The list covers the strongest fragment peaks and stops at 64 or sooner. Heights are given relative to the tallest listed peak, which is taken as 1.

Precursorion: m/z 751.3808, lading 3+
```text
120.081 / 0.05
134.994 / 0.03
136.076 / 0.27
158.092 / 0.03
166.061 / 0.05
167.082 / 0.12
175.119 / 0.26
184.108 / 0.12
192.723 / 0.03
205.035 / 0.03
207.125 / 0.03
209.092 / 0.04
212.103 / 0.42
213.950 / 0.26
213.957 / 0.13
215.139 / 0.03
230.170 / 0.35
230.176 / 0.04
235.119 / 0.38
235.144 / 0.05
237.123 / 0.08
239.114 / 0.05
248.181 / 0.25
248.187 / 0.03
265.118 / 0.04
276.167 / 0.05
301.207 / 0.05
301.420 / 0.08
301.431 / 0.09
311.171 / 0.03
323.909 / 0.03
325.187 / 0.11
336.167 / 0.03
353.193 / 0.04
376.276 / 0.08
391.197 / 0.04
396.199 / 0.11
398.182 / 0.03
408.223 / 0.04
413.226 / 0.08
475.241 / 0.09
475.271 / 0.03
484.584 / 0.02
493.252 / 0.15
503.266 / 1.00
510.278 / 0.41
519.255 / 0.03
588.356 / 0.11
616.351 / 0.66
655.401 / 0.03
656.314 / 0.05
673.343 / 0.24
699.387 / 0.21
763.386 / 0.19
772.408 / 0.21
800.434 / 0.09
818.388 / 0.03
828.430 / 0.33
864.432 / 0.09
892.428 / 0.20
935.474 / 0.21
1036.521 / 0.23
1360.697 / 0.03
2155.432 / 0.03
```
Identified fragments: y1 (175.119), y2 (276.167), y3 (413.226), y4 (510.278), y5 (673.343), y6 (772.408), y7 (935.474), y8 (1036.521), y11 (1360.697), b1 (301.207), b3 (503.266), b4 (616.351), b5 (763.386), b6 (892.428), y1-NH3 (158.092), y3-NH3 (396.199), y4-NH3 (493.252), y5-NH3 (656.314), b5-CH4SO (699.387), b6-CH4SO (828.430), a3 (475.271), a4 (588.356), a6 (864.432), int PN-CO (184.108), int PH-CO (207.125), int PN (212.103), int LT (215.139), int PH (235.119), int TY-CO (237.123), int HT (239.114), int TY (265.118), int PNL (325.187), int PHT (336.167), int YPH (398.182), immonium Y (136.076), tag ion (230.170)
Proposed sequence: [+229.1629]-ASDIM[+15.9949]EPNLTYVYPHTR (prob. 99%)
Theoretical neutral mass: 2251.1146 Da
Precursor error: +2.6 ppm
Share of listed intensity explained: 79%
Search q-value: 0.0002
Measured neutral mass: 2251.121 Da
Stretches of unproven order: S2-D3, P7-L9

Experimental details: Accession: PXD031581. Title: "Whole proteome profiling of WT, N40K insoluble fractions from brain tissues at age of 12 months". The sample was taken from Mus musculus. Insoluble proteome of hippocampus from 12-month-old wild-type and N40K transgenic mice (splicing-related Alzheimer's disease model) was profiled to find protein changes in insoluble fractions. Samples were TMT-multiplexed and fractionated by basic pH reverse-phase chromatography before LC-MS/MS. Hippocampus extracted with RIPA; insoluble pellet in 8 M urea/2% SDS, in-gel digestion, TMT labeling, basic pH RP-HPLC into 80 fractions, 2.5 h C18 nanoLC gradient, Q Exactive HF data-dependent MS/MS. Sample conditions: run type: fraction series; material: hippocampus; time: 12 months of age; extract: RIPA-insoluble fraction (8 M urea, 2% SDS); tmt mix: wild type and N40K transgenic; fraction: 36. The proteins had been digested by trypsin. Instrument used: Q Exactive HF. Fragmentation used: HCD.